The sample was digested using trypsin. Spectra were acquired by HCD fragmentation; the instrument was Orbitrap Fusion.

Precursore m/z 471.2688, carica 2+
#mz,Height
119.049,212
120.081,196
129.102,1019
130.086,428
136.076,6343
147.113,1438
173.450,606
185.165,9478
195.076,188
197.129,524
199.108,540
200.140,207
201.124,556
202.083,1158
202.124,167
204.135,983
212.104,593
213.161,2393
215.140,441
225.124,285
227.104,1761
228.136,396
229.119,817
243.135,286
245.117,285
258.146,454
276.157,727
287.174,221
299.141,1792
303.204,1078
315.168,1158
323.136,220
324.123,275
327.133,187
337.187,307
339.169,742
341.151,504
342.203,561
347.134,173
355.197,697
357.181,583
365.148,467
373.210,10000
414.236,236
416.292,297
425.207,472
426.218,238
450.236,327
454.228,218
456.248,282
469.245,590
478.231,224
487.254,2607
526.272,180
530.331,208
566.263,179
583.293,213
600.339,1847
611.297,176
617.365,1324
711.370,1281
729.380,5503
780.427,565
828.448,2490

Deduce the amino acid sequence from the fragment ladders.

The precursor's neutral mass is 940.523 Da, given m/z 471.2688 and charge 2+.

Starting from water plus a proton (19.018), the y series reads from the C-terminus:
y1 147.113: +128.095 = K
y2 276.157: +129.044 = E
y3 373.210: +97.053 = P
y4 487.254: +114.044 = N
y5 600.339: +113.085 = L/I
y6 729.380: +129.041 = E
y7 828.448: +99.068 = V
MH+ exceeds the last y ion by 113.08, corresponding to L/I

b ladder from the N-terminus, baseline proton = 1.007:
b2 213.161: +212.154 = a gap that may be L/I + V (this step gives no order)
b3 342.203: +129.042 = E

Matched peptide: IVEINPEK. Calculated mass: 940.523 Da. The mass differences alone cannot distinguish L from I.

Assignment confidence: 99%
Fragment annotation: 129.10 [y_1-18]; 130.09 [y_1-17]; 147.11 [y_1]; 185.17 [a_2]; 199.11 [internal PE-28]; 200.14 [internal IN-28]; 201.12 [internal VE-28]; 212.10 [internal NP]; 213.16 [b_2]; 215.14 [internal EI-28]; 225.12 [internal EI-18]; 227.10 [internal PE]; 228.14 [internal IN]; 229.12 [internal VE]; 243.14 [internal EI]; 258.15 [y_2-18]; 276.16 [y_2]; 342.20 [b_3]; 355.20 [y_3-18]; 373.21 [y_3]; 454.23 [internal EINP]; 456.25 [internal VEIN]; 469.25 [y_4-18]; 487.25 [y_4]; 600.34 [y_5]; 711.37 [y_6-18]; 729.38 [y_6]; 828.45 [y_7]
Likely co-fragmented peptide: YYSNIVGK (2+), giving 204.14 [y_2]; 303.20 [y_3]; 327.13 [b_2]; 416.29 [y_4]; 530.33 [y_5]; 617.37 [y_6]; 780.43 [y_7]